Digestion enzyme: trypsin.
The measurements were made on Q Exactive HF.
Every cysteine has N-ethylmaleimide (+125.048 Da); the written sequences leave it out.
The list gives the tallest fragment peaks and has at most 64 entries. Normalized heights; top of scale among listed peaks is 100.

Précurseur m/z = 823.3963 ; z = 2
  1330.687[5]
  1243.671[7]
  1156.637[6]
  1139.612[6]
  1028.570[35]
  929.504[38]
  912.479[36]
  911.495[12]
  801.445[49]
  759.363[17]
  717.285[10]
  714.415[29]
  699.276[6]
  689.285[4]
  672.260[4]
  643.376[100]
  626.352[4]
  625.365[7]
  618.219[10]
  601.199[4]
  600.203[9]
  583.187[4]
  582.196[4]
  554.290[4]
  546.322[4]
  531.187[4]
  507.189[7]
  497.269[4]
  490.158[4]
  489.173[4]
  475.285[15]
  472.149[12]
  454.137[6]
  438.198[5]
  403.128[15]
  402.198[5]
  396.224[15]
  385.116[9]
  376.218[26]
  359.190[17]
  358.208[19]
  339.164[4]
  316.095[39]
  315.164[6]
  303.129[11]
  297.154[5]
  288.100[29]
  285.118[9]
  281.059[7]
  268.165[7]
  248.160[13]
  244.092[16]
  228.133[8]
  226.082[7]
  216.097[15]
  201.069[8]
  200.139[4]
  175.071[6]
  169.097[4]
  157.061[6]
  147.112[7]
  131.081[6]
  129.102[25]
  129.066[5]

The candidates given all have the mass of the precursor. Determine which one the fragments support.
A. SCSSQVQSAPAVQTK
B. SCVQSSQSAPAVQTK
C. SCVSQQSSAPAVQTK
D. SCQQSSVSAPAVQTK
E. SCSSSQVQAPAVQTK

A
Number of matched b and y ions: 18 for A, 12 for B, 10 for C, 10 for D and 13 for E.

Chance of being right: 0.99
Fragment annotation: y1+ +K at 147.112; y2+ +T at 248.160; y3+ +Q at 376.218; y4+ +V at 475.285; y5+ +A at 546.322; y6+ +P at 643.376; y7+ +A at 714.415; y8+ +S at 801.445; y9+ +Q at 929.504; y10+ +V at 1028.570; y11+ +Q at 1156.637; y12+ +S at 1243.671; y13+ +S at 1330.687; b2+ +SC at 316.095; b3+ +S at 403.128; b4+ +S at 490.158; b5+ +Q at 618.219; b6+ +V at 717.285; y1-H2O+ at 129.102; y3-H2O+ at 358.208; y3-NH3+ at 359.190; y6-H2O+ at 625.365; y6-NH3+ at 626.352; y9-H2O+ at 911.495; y9-NH3+ at 912.479; y11-NH3+ at 1139.612; b3-H2O+ at 385.116; b4-H2O+ at 472.149; b5-H2O+ at 600.203; b6-H2O+ at 699.276; a2+ at 288.100; int(SS-H2O) at 157.061; int(AP) at 169.097; int(SS) at 175.071; int(QV-CO) at 200.139; int(SQ) at 216.097; int(QV) at 228.133; int(PAV) at 268.165; int(SSQ-H2O) at 285.118; int(SQV-H2O) at 297.154; int(SSQ) at 303.129; int(SQV) at 315.164; int(PAVQ) at 396.224; int(SSQV) at 402.198; int(PAVQT) at 497.269; int(CSSQ) at 531.187